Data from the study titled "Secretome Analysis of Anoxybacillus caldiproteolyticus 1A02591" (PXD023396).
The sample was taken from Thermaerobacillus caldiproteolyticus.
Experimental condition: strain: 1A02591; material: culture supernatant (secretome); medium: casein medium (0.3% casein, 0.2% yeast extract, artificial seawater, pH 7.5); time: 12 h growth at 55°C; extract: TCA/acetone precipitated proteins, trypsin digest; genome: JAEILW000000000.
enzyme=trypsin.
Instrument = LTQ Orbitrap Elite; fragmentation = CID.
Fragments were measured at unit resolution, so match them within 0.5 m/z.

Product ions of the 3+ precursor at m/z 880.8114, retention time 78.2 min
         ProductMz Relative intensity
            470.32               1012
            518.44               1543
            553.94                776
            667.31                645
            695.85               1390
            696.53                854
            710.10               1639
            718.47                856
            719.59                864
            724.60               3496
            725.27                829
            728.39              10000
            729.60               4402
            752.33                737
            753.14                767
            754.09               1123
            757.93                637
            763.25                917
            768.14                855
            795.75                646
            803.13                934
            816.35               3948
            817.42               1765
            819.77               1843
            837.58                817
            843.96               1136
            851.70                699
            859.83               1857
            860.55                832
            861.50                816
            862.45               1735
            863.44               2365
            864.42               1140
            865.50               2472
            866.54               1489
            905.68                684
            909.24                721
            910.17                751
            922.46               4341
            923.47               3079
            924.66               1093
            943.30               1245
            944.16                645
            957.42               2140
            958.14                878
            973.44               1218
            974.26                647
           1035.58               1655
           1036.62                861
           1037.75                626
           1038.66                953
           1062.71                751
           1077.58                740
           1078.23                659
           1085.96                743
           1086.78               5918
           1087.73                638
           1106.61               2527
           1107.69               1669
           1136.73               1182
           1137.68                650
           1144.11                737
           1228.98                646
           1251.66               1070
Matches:
#1 IAGLDPEKVNVNGGAVALGHPIGASGAR - 0.99
Mods: none | Molecular formula: C114H190N36O36 | Calculated mass: 2639.4143 Da | Error: -0.7 ppm | Bonds covered: 12 of 27 | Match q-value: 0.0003 | Protein match: acetyl-CoA C-acetyltransferase (HNR31_001210, A0A7V9Z5R7) | Protein positions: 330-357 | Taxon: Thermaerobacillus caldiproteolyticus | Measured neutral mass: 2639.412 Da
Fragment annotation: 728.39: y8, 922.46: y10, 724.60: y23+++, 1106.61: y12, 865.50: y9, 859.83: b18++ or y19++, 819.77: y26+++, 1107.69: y12 13C, 1035.58: y11, 518.44: y11++ or y6, 866.54: y9 13C, 695.85: y16++, 1136.73: b11, 470.32: b5, 1036.62: y11 13C, 718.47: b15++, 768.14: b16++, 553.94: y12++, 753.14: y17++, 1085.96: y23++, 909.24: y20++, 1137.68: b11 13C, 667.31: y15++